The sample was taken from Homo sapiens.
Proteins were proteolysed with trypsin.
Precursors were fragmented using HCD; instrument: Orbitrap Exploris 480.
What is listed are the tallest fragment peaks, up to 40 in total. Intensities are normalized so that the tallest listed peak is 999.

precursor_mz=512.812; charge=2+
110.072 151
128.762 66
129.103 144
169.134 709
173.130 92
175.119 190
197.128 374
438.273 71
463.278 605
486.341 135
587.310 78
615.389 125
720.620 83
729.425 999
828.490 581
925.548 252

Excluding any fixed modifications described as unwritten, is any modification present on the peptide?
No, none.

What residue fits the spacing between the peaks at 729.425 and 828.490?
The peaks are 99.065 apart, matching valine (V) with residue mass 99.068.

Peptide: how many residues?
A total of 9 residues.

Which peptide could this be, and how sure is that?
VPVNEVVIR
Conf.: confident, 99%

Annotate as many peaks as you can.
y6 729.425
a2 169.134
y8++ 463.278
y7 828.490
b2 197.128
y8 925.548
y1 175.119
y4 486.341
y5 615.389

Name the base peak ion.
The ion y6 gives the peak at m/z 729.425; it corresponds to the last 6 residues (NEVVIR), charge 1+.

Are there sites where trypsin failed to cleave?
Zero missed sites.

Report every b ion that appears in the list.
b2.